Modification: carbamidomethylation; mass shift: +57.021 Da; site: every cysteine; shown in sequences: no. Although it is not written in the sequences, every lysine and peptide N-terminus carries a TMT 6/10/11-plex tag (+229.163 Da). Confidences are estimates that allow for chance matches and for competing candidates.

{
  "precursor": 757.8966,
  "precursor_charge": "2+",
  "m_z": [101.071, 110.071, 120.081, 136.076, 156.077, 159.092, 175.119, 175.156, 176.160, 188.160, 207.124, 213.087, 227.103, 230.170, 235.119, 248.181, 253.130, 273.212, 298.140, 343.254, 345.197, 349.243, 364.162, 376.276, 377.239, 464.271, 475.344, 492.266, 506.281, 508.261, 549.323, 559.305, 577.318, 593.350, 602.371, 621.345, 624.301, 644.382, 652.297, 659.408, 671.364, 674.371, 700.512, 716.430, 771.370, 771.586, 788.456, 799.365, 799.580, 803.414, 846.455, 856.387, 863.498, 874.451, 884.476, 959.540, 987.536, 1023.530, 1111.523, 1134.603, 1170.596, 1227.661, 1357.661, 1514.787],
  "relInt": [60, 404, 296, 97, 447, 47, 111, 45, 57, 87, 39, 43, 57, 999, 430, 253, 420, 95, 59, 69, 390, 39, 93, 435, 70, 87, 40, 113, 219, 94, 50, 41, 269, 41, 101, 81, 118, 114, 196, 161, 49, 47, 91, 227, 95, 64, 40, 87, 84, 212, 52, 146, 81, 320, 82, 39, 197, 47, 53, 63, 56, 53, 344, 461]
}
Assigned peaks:
376.276	y1
659.408	y3
716.430	y4
863.498	y5
1023.530	y6
1170.596	y7
345.197	b1
492.266	b2
652.297	b3
799.365	b4
856.387	b5
464.271	a2
624.301	a3
771.370	a4
1514.787	precursor
120.081	Imm-F
159.092	Imm-W
230.170	tag ion
Sequence: DFCFGPWK
Estimated probability: 0.99
Calculated mass: 1513.7794 Da | Cleavages seen: 6 of 7 | Taxon: Homo sapiens

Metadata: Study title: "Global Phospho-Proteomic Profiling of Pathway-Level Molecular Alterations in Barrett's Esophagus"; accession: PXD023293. Species: Homo sapiens. Protease: trypsin. Instrument used: Q Exactive HF-X. Fragment m/z values are singly charged equivalents where a charge could be assigned, and as recorded otherwise.